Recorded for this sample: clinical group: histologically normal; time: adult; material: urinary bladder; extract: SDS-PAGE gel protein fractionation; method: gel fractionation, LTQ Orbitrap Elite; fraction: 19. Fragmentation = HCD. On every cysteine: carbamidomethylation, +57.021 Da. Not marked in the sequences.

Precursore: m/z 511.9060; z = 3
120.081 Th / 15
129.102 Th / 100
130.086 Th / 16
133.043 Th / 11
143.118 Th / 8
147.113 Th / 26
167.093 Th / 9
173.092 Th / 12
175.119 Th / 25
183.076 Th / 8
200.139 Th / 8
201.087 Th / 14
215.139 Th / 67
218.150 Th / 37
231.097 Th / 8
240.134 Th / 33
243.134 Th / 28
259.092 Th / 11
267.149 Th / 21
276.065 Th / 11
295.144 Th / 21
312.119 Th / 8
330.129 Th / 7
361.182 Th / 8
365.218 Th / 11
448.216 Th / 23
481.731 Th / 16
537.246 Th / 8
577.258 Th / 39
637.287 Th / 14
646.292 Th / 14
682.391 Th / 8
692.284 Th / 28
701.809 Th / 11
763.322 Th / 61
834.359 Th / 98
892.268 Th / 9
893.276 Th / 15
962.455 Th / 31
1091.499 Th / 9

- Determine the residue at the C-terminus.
  The residue is glycine (G).

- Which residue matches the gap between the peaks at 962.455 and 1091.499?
  The residue matching the gap of 129.044 is glutamate (E), residue mass 129.043.

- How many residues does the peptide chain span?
  14 residues long.

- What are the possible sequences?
  LEEAEKAADESERG [firm, 99%]

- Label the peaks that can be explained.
  173.092 = EA-CO internal | 183.076 = EA-H2O internal | 200.139 = KA internal | 201.087 = EA internal | 215.139 = a2 | 231.097 = EE-CO internal | 243.134 = b2 | 259.092 = EE internal | 312.119 = EEA-H2O internal | 330.129 = EEA internal | 361.182 = y3 | 448.216 = y4 | 481.731 = y9²⁺ | 537.246 = y10-H2O²⁺ | 577.258 = y5 | 637.287 = y12-H2O²⁺ | 646.292 = y12²⁺ | 692.284 = y6 | 701.809 = y13-H2O²⁺ | 763.322 = y7 | 834.359 = y8 | 962.455 = y9 | 1091.499 = y10